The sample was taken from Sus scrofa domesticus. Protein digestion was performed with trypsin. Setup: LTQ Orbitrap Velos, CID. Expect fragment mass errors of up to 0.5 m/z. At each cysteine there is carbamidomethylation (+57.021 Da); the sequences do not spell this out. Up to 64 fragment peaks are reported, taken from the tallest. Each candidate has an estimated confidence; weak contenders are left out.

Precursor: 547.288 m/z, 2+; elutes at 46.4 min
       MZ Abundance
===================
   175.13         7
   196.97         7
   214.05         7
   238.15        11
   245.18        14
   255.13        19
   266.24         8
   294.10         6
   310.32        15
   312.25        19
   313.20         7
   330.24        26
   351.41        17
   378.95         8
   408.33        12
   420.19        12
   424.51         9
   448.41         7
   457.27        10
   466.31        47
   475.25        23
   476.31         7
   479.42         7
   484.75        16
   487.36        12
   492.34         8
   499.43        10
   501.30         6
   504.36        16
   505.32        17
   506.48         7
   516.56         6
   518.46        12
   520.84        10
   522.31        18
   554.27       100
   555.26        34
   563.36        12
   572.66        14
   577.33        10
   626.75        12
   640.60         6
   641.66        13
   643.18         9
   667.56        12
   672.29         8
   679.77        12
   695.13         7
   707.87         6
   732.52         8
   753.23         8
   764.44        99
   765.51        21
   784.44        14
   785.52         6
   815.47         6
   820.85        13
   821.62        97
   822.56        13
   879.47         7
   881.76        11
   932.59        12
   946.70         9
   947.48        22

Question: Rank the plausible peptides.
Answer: GSQGPLPFYK - very strong, 99%

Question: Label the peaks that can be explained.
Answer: {"y2": 310.32, "y3": 457.27, "y4": 554.27, "y5": 667.56, "y6": 764.44, "y7": 821.62, "y8(2+)": 475.25, "b4": 330.24, "b8": 784.44, "b9": 947.48, "y8-NH3": 932.59, "b3-H2O": 255.13, "b4-H2O": 312.25, "b6-H2O": 522.31, "a3": 245.18, "y4+i": 555.26, "y6+i": 765.51, "b8+i": 785.52, "y7+i": 822.56}

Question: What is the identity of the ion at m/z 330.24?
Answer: That peak, m/z 330.24, is b4: the first 4 residues (GSQG), charge 1+.

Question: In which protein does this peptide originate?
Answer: Mitochondrial dicarboxylate carrier (A0A8D0SYR9), residues 92 to 101; number of other genes with the same peptide: 8.

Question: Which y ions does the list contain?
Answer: y2, y3, y4, y5, y6, y7 and y8.